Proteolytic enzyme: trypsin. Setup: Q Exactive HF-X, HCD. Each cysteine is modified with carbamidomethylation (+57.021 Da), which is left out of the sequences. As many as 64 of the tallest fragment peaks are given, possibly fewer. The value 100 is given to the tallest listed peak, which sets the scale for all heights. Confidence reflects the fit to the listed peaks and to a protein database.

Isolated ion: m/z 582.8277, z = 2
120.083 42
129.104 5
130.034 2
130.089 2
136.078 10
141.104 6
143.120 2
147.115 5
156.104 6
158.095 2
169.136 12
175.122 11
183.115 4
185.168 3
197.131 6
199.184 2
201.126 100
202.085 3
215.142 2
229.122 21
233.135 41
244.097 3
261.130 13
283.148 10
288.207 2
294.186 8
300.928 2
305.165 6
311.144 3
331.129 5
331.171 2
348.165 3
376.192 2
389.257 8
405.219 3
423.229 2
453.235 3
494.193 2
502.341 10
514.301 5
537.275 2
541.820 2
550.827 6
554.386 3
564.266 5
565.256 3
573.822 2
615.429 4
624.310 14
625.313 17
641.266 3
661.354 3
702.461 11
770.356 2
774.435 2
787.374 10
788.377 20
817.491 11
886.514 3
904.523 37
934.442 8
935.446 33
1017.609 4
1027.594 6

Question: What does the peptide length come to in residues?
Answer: The peptide has 10 residues.

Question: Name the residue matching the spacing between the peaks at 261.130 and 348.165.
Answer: Measured gap 87.035 versus residue mass 87.032: a match to serine (S).

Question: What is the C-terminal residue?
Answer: Arginine, symbol R.

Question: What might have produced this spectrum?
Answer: M[+15.9949]LSDSIITIR
Assignment confidence: near certain, 99%
Alternatives: nothing close

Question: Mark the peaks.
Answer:
m/z 233.135: a2+
m/z 904.523: y8+
m/z 261.130: b2+
m/z 175.122: y1+
m/z 702.461: y6+
m/z 817.491: y7+
m/z 502.341: y4+
m/z 389.257: y3+
m/z 197.131: b2-CH4SO+
m/z 550.827: precursor-CH4SO++
m/z 1017.609: y9+
m/z 615.429: y5+
m/z 348.165: b3+
m/z 886.514: y8-H2O+
m/z 288.207: y2+
m/z 158.095: y1-NH3+
m/z 573.822: precursor-H2O++
Further peaks fit a co-eluting peptide: DIFYSNEFK, charge 2, m/z 581.78; its peaks: y1+ 147.115, b2+ 229.122, y2+ 294.186, b3+ 376.192, y3+ 423.229, y4+ 537.275, y5+ 624.310, y6+ 787.374, y7+ 934.442